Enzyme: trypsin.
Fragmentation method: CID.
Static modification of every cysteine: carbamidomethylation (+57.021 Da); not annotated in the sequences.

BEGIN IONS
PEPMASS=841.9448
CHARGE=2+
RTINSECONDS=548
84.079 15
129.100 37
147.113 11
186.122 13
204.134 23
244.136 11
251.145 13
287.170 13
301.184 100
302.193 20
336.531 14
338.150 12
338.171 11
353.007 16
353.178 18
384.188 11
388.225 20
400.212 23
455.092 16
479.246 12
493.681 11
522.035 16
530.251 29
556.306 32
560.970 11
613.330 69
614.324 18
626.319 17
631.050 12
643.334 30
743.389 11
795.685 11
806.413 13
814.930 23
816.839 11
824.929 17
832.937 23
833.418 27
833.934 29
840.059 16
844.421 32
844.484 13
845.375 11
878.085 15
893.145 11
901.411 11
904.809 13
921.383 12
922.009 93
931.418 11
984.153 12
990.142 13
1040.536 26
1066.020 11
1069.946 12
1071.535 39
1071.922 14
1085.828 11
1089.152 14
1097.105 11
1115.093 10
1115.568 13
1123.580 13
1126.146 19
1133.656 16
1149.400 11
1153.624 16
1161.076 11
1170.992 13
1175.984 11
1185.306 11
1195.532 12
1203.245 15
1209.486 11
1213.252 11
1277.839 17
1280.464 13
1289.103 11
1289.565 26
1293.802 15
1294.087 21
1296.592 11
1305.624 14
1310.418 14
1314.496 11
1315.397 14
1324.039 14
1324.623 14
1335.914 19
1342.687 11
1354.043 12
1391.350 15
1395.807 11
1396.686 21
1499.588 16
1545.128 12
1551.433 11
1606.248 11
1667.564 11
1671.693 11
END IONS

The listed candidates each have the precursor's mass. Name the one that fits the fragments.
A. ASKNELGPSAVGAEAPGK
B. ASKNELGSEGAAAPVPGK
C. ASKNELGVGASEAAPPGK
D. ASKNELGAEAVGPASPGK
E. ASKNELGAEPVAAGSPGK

D; ASKNELGAEAVGPASPGK. Counting the matched b and y ions gives 11 for A, 10 for B, 10 for C, 13 for D and 11 for E.

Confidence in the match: 99%
Annotated peaks:
- y1, 147.113
- y2, 204.134
- y3, 301.184
- y4, 388.225
- y6, 556.306
- y7, 613.330
- y12, 1040.536
- y13, 1153.624
- y15, 1396.686
- y17^2, 806.413
- b3, 287.170
- b5, 530.251
- b6, 643.334
- y1-H2O, 129.100
- y2-H2O, 186.122
- b4-NH3, 384.188
- b6-NH3, 626.319
- precursor-H2O^2, 832.937
- precursor-NH3^2, 833.418
- int PASP, 353.178
- Imm-K-NH3, 84.079